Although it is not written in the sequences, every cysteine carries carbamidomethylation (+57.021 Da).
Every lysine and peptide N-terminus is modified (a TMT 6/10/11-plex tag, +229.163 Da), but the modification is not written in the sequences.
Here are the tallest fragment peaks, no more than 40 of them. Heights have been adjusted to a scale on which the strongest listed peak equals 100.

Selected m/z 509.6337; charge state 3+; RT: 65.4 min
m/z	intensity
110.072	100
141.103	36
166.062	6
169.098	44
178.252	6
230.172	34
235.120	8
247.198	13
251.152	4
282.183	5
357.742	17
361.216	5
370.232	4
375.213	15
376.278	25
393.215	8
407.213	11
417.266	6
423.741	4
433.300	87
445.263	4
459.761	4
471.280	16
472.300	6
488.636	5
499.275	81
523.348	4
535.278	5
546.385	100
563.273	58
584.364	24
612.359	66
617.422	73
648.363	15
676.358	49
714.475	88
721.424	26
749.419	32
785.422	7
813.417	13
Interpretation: M[+15.9949]GEIHPALGK [near certain]
PTMs: oxidation on M1
Chemical formula: C62[13C]8H117N15[15N]2O18S
Matched intensity: 86%
Bonds covered: 7 of 9
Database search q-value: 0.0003
Protein: Phenylalanine--tRNA ligase beta subunit (pheT, B8G0L9)
Location: 667-676
Protein's organism: Desulfitobacterium hafniense
Order not fixed by the main ion series: M1-E3
Peak labels: 546.385 is y3, 110.072 is imm(H), 714.475 is y5, 433.300 is y2, 499.275 is b3-CH4SO, 617.422 is y4, 612.359 is b4-CH4SO, 563.273 is b3, 676.358 is b4, 169.098 is internal PA, 141.103 is internal PA-CO, 230.172 is whole tag, 749.419 is b5-CH4SO, 376.278 is y1, 357.742 is y5++, 648.363 is a4, 813.417 is b5, 407.213 is b5++, 235.120 is internal HP, 785.422 is a5, 282.183 is internal PAL, 535.278 is a3, 370.232 is b2-CH4SO, 251.152 is internal IH

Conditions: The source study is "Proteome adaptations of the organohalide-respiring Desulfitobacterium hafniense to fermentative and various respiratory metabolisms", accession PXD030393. The sample was sourced from Desulfitobacterium hafniense DCB-2. Conditions of this sample: strain: DCB-2; material: cells; extract: OFF-Gel peptide fraction; fraction: 09. Protease for the digest: trypsin. Spectra were acquired by HCD fragmentation; the instrument was Orbitrap Fusion Lumos.